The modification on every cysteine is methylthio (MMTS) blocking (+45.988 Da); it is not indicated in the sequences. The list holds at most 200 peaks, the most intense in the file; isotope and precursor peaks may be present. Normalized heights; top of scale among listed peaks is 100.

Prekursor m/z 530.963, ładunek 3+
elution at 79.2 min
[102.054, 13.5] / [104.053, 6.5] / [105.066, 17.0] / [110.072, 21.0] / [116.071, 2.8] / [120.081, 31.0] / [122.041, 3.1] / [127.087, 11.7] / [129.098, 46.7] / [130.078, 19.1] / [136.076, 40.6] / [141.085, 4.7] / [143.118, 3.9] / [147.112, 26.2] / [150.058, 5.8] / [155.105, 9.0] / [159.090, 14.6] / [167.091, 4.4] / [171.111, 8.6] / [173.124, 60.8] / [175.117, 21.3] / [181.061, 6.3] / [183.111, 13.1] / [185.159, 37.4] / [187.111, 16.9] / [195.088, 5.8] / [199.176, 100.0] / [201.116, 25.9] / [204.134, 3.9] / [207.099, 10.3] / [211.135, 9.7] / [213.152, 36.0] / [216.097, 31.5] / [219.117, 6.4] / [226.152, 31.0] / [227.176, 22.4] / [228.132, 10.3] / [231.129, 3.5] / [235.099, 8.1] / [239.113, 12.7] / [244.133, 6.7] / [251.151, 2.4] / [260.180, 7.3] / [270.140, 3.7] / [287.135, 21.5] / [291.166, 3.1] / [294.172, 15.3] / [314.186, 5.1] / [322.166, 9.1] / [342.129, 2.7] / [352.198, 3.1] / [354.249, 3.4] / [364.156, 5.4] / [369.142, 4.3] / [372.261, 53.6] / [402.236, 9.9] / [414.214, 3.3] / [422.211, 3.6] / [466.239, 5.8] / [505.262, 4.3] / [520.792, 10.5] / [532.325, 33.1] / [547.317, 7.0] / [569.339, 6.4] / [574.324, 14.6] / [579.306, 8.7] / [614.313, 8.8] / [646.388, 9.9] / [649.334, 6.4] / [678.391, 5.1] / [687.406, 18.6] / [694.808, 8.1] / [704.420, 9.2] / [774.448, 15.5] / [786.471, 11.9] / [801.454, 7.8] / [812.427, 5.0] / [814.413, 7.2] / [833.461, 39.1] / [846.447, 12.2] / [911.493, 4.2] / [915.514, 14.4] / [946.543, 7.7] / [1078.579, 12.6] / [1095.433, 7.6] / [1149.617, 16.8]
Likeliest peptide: LISQAYEVLSDPKK 0.99
Modified residues: none | Chemical formula: C72H119N17O23 | Calculated mass: 1589.8665 Da | Cleavages seen: 9 of 13 | Protein: DnaJ homolog subfamily A member 1 (DNAJA4, A0A8V1A4B0) | Position in protein: 47-60 | Neutral mass: 1589.867 Da | Order taken from the database: S3-Q4, S10-D11, P12-K13
Labelled peaks: 372.26 [y3], 136.08 [imm. Y], 147.11 [y1], 227.18 [b2], 687.41 [y6], 1149.62 [y10], 574.32 [y5], 915.51 [y8], 102.05 [imm. E], 1078.58 [y9], 786.47 [y7], 354.25 [y3-H2O]

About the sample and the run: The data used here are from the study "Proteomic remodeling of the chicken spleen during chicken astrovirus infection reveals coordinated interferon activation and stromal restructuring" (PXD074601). Organism(s): Gallus gallus. Sample details: strain: specific-pathogen-free White Leghorn; material: spleen; time: 4 days post-infection. Cleaved with trypsin. Mass spectrometer used: Q Exactive.